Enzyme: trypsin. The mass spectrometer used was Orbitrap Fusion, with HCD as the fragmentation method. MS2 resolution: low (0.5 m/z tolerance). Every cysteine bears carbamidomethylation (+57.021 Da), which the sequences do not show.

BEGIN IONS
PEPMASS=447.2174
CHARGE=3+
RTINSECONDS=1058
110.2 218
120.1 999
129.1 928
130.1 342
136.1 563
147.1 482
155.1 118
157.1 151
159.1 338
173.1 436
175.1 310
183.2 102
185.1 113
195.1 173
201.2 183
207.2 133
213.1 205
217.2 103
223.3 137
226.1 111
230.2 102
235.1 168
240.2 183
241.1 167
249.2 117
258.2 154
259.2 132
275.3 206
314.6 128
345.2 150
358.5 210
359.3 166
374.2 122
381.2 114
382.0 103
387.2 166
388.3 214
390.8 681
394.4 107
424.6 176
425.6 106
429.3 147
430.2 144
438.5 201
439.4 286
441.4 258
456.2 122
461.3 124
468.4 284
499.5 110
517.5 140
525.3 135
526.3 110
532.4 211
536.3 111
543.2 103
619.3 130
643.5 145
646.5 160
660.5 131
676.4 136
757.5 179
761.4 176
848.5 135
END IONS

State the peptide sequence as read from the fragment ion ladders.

A precursor at m/z 447.2174 with charge 3+ means a neutral mass of 1338.630 Da.

y ions read from the C-terminal end; the starting point is water plus a proton (19.018):
y1 147.1: +128.1 = K/Q
y2 275.3: +128.2 = K/Q
y3 388.3: +113.0 = L/I
y4 517.5: +129.2 = E
y5 646.5: +129.0 = E
y6 761.4: +114.9 = D
y7 848.5: +87.1 = S
Last y -> MH+ (whole peptide): 491.1 = an open gap

From these steps alone: <gap 491.1>SDEEL(K/Q)(K/Q). Mass does not tell L from I, so L stands for either.

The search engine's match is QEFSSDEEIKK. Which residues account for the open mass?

491.1 Da is QEFS, whose residues add up to 491.202.
Whole peptide: calculated 1338.630 Da, measured 1338.630.

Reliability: 99%
Annotated peaks:
m/z 120.1: F immonium
m/z 129.1: y1-18
m/z 147.1: y1
m/z 230.2: a2
m/z 240.2: b2-18
m/z 258.2: b2
m/z 275.3: y2
m/z 381.2: y6^2
m/z 387.2: b3-18
m/z 388.3: y3
m/z 424.6: y7^2
m/z 441.4: p-18^3
m/z 468.4: y8^2
m/z 517.5: y4
m/z 646.5: y5
m/z 761.4: y6
m/z 848.5: y7